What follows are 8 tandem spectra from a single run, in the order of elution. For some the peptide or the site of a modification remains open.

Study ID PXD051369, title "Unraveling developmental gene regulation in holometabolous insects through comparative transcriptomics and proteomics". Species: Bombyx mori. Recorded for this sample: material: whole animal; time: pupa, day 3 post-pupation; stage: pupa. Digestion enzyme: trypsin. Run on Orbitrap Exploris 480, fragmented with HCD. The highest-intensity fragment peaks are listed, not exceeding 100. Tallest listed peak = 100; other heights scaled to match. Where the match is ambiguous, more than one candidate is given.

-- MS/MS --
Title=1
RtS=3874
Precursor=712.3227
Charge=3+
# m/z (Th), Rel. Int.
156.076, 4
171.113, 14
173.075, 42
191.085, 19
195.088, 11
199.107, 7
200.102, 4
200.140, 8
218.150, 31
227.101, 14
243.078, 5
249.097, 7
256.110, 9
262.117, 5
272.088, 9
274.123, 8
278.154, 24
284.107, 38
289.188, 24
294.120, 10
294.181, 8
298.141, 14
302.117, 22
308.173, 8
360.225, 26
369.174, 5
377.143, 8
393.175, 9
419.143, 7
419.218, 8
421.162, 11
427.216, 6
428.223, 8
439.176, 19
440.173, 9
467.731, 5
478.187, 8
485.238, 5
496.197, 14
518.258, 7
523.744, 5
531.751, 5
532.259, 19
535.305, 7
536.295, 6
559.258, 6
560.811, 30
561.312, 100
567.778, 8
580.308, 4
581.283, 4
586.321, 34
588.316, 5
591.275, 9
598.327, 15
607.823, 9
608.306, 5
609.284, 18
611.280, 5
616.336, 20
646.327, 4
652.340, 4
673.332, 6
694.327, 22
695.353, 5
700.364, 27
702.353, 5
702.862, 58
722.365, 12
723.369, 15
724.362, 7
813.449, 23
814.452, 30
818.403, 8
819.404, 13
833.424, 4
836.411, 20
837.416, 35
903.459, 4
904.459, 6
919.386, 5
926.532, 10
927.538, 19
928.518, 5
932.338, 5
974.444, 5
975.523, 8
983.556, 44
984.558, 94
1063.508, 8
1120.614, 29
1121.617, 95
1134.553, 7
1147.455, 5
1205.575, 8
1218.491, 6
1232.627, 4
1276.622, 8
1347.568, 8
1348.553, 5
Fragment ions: 278.154 = y2; 171.113 = b2; 393.175 = y3; 1347.568 = y11; 1218.491 = y10; 932.338 = y7; 1147.455 = y9
Putative peptide: VAQDFNIEASKDC[+57.0215]YTN[+0.9840]MK
Conf.: outside chance, 30%
Close rivals: something unlisted, favoured, 70%

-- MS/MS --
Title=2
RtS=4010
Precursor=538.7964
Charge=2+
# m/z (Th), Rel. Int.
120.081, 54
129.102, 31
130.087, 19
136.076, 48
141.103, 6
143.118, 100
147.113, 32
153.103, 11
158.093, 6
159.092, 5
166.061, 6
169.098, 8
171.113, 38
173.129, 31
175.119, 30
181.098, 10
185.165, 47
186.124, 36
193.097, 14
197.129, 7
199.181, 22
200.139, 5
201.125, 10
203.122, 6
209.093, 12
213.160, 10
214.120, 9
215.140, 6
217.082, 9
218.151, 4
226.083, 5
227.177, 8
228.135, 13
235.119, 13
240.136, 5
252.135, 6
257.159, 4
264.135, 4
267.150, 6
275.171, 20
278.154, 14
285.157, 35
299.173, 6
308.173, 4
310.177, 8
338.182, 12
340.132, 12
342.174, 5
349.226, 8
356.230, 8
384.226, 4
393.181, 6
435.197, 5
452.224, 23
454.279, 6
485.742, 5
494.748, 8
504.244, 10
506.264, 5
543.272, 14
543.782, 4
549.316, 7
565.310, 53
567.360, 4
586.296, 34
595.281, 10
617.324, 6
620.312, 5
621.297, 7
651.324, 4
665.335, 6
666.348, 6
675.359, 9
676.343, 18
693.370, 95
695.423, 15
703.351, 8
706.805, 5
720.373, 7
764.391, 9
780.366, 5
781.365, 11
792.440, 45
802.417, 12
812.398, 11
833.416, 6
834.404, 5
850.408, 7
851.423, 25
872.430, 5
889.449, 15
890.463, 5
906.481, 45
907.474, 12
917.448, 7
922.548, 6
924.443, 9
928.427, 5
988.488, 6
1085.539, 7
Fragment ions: 143.118 = a2; 693.370 = y5; 565.310 = y4; 136.076 = immonium Y; 792.440 = y6; 906.481 = y7; 171.113 = b2; 186.124 = NV-CO internal; 285.157 = b3; 175.119 = y1; 452.224 = y3; 676.343 = y5-NH3; 889.449 = y7-NH3; 228.135 = LN internal; 338.182 = y2; 153.103 = b2-H2O; 214.120 = NV internal; 356.230 = a4; 158.093 = y1-NH3; 200.139 = LN-CO internal; 435.197 = y3-NH3; 384.226 = b4; 257.159 = a3
Putative peptide: GLNVQLNYR
Conf.: secure, 99%
Close rivals: none in contention
Formula: C47H77N15O14; Organism: Bombyx mori

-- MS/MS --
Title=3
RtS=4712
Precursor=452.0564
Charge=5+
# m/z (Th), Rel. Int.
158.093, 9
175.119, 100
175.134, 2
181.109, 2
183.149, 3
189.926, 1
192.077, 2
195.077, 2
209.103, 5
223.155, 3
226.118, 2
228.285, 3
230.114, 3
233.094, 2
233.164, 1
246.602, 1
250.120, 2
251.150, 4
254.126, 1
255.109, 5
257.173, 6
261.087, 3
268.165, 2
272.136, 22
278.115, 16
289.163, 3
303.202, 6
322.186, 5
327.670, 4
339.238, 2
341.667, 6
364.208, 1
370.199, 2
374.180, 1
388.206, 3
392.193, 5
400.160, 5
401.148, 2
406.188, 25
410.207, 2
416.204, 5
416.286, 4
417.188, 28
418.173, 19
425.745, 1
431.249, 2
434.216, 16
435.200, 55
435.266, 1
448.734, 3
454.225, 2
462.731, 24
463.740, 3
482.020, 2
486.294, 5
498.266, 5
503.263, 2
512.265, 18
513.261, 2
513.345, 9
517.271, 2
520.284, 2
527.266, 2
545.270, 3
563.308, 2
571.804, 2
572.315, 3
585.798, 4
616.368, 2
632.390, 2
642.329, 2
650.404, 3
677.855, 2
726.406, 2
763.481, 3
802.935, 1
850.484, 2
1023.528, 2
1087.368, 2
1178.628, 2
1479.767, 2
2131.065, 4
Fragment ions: 406.188 = b7++; 462.731 = b8++; 512.265 = b9++; 513.345 = y5; 257.173 = y5++; 303.202 = y3; 341.667 = b6++; 486.294 = y9++; 322.186 = IAH internal; 416.286 = y4; 585.798 = b10++; 763.481 = y7; 650.404 = y6; 545.270 = b5; 388.206 = HLH internal; 517.271 = a5; 268.165 = PLG internal; 677.855 = b12++; 616.368 = y11++; 503.263 = b9-H2O++; 1023.528 = b9; 802.935 = b14++
Putative peptide: RSEATHELVFIAHLHPLGVK as its M+2 isotope
Conf.: secure, 99%
Close rivals: none in contention
Formula: C103H164N30O27

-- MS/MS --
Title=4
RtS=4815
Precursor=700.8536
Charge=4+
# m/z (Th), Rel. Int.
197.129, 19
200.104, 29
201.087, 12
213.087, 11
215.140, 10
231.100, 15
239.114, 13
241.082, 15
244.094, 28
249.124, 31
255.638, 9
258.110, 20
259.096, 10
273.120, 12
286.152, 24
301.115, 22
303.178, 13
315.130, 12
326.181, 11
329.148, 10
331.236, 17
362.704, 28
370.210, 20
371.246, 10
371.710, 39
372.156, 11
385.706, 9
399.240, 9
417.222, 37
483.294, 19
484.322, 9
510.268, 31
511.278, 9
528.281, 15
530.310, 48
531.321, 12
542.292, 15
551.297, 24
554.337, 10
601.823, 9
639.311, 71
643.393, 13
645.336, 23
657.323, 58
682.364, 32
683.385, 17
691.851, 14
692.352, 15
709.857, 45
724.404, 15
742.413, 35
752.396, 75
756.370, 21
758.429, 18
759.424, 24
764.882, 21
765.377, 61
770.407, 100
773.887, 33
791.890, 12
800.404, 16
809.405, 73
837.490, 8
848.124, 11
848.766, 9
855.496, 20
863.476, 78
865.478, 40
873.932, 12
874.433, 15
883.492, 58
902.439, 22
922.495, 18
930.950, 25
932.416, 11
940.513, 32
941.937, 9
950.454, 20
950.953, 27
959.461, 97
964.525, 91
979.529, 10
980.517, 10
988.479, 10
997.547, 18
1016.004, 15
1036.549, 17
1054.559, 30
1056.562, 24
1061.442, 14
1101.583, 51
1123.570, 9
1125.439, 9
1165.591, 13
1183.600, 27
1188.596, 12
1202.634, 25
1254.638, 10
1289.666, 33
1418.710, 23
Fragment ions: nothing assigned
Putative peptide: no confident match

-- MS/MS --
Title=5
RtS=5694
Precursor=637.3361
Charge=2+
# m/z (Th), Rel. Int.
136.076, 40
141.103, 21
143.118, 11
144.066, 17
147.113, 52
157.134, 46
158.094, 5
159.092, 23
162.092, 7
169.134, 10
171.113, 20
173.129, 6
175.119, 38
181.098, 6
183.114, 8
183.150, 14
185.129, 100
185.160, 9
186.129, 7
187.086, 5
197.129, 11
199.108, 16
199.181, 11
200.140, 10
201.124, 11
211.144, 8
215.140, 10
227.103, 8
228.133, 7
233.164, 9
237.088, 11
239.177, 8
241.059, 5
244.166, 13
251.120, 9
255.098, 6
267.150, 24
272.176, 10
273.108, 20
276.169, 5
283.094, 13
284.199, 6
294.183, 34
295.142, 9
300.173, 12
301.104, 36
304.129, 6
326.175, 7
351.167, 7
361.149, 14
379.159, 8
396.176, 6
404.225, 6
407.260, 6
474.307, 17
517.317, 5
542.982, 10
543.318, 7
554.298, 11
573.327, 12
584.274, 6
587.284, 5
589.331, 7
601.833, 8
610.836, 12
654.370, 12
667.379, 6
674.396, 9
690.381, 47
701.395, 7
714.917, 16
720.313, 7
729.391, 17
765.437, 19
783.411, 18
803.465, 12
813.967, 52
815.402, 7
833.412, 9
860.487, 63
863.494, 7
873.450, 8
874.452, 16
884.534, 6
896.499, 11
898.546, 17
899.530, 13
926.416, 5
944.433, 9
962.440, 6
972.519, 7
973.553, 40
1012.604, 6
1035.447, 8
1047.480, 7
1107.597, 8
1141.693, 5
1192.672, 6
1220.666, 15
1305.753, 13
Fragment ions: 860.487 = y8; 690.381 = y6; 175.119 = y1; 301.104 = b2; 273.108 = a2; 474.307 = y4; 144.066 = a1; 283.094 = b2-H2O; 803.465 = y7; 589.331 = y5; 396.176 = b3-H2O; 284.199 = LGI internal; 158.094 = y1-NH3
Putative peptide: [+42.0106]-EELGITDSLVR
Conf.: favoured, 65%
Close rivals: something unlisted, outside chance, 35%

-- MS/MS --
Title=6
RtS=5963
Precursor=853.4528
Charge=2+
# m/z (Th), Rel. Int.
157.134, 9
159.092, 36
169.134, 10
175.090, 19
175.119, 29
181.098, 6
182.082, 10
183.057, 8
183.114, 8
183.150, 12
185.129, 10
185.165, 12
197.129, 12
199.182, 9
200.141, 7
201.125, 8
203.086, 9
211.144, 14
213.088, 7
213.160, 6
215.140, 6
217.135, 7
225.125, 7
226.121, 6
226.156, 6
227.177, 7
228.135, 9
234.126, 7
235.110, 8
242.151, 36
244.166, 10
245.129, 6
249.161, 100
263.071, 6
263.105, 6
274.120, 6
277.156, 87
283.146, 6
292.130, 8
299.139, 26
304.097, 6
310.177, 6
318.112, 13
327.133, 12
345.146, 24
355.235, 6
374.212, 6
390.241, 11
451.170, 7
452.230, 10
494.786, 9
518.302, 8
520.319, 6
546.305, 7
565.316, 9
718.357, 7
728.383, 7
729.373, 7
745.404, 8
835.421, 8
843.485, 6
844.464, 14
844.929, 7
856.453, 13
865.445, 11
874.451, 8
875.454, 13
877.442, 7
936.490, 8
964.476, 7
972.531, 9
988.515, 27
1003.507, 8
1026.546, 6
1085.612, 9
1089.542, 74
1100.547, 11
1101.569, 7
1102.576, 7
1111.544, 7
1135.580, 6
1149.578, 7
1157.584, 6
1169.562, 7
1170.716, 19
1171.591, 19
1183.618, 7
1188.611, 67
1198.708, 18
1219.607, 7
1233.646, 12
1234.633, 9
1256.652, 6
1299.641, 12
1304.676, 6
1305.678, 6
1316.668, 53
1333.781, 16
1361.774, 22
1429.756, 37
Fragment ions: 249.161 = a2; 277.156 = b2; 1089.542 = y8; 1188.611 = y9; 1316.668 = y10; 1429.756 = y11; 242.151 = LQ internal; 345.146 = y2; 1361.774 = b11; 1171.591 = y9-NH3; 1198.708 = b10; 211.144 = PI internal; 844.464 = prec-H2O++; 183.150 = PI-CO internal; 1299.641 = y10-NH3; 390.241 = b3; 182.082 = y1; 199.182 = LL-CO internal; 1085.612 = b9; 228.135 = QV internal; 494.786 = b8++; 874.451 = y6; 518.302 = b4; 201.125 = VT internal; 183.114 = VT-H2O internal; 844.929 = prec-NH3++; 200.141 = QV-CO internal; 718.357 = y5; 227.177 = LL internal; 355.235 = LLQ internal; 374.212 = PIY internal
Putative peptide: YLLQVTNRPIYYY
Conf.: secure, 99%
Close rivals: none in contention
Formula: C83H120N18O21

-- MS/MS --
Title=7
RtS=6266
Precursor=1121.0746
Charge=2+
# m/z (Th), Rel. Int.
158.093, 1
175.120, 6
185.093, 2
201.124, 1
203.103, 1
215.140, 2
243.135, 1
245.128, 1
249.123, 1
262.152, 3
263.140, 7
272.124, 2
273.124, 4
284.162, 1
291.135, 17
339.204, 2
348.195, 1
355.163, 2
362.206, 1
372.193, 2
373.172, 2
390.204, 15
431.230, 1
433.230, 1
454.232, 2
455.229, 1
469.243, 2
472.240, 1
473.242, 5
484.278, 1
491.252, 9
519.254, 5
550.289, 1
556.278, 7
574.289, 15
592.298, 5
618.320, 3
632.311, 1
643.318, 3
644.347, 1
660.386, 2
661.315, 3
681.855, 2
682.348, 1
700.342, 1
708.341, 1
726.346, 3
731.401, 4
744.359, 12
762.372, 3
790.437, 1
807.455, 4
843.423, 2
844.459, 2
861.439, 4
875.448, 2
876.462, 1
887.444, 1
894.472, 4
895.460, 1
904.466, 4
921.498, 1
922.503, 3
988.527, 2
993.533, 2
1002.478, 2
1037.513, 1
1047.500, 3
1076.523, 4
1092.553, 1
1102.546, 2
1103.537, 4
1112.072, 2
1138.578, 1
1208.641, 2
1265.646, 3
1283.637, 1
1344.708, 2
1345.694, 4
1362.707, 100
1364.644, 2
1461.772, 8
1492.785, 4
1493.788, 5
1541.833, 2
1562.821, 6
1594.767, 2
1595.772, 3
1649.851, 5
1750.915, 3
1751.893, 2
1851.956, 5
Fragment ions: 1362.707 = y12; 291.135 = b2; 390.204 = b3; 574.289 = b5-H2O; 491.252 = b4; 1461.772 = y13; 263.140 = a2; 175.120 = y1; 1562.821 = y14; 1649.851 = y15; 592.298 = b5; 473.242 = b4-H2O; 519.254 = y4; 1851.956 = y17; 273.124 = b2-H2O; 861.439 = b8-H2O; 1345.694 = y12-NH3; 731.401 = y6; 894.472 = y7; 1750.915 = y16; 762.372 = b7-H2O; 618.320 = y5; 1265.646 = y11; 262.152 = y2; 661.315 = b6-H2O; 1102.546 = b11-H2O; 681.855 = y12++; 1344.708 = y12-H2O; 469.243 = PGSQV internal; 372.193 = b3-H2O; 1112.072 = prec-H2O++; 993.533 = y8; 1208.641 = y10; 185.093 = TT-H2O internal; 876.462 = y7-H2O; 362.206 = a3; 245.128 = y2-NH3; 348.195 = FVT internal; 201.124 = VT internal; 158.093 = y1-NH3; 203.103 = TT internal
Putative peptide: [+42.0106]-TFVTTSTVPGSQVYLVQESR
Conf.: probable, 85%
Close rivals: something unlisted, outside chance, 15%
Formula: C99H157N25O34

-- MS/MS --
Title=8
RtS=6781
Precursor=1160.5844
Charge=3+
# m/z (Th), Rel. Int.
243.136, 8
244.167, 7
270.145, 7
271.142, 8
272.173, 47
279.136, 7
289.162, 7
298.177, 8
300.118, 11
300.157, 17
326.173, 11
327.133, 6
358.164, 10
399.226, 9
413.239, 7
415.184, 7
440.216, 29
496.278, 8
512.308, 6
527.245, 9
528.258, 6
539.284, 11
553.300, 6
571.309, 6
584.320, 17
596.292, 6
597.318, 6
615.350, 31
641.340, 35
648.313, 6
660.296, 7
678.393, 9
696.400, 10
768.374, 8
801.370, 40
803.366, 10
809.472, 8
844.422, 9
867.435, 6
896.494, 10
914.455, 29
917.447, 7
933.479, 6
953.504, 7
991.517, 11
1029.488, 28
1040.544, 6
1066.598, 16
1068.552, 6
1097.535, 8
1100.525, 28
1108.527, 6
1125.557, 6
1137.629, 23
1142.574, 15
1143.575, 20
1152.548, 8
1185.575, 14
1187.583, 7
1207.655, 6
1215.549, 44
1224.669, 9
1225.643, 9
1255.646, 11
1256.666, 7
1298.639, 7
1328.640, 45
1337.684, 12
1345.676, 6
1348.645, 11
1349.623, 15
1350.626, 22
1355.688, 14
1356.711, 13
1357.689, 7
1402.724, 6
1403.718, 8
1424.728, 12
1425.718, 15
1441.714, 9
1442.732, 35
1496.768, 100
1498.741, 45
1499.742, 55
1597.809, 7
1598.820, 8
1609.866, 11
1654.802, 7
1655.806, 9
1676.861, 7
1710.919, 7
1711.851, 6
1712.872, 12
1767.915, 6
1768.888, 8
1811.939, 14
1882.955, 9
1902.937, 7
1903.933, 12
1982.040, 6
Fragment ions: 1496.768 = b30++; 1499.742 = y14 M+1; 272.173 = y2; 1498.741 = y14; 1328.640 = y12; 1215.549 = y11; 801.370 = y7; 1442.732 = b15; 641.340 = y6; 440.216 = PDIN internal; 914.455 = y8; 1029.488 = y9; 1100.525 = y10; 1137.629 = b12; 584.320 = y5; 300.157 = LDA internal; 1066.598 = b11; 1355.688 = b14; 1337.684 = b14-H2O; 1424.728 = b15-H2O; 539.284 = PDINV internal; 326.173 = PDI internal; 300.118 = SPD internal; 896.494 = b9; 1655.806 = b17 M+1; 1224.669 = b13; 1225.643 = b25++; 399.226 = GILD internal; 1441.714 = y13; 1598.820 = y15 M+1; 271.142 = NVG internal; 1654.802 = b17; 270.145 = b3-H2O; 413.239 = ILDA internal; 1597.809 = y15; 953.504 = b10; 415.184 = LDAD internal; 1767.915 = b18; 571.309 = b6-H2O; 1711.851 = y16
Putative peptide: STVTSLIGHGLASMSPDINVGILDADIC[+57.0215]GPSQPR as its M+1 isotope
Conf.: secure, 98%
Close rivals: none in contention
Formula: C147H244N42O51S2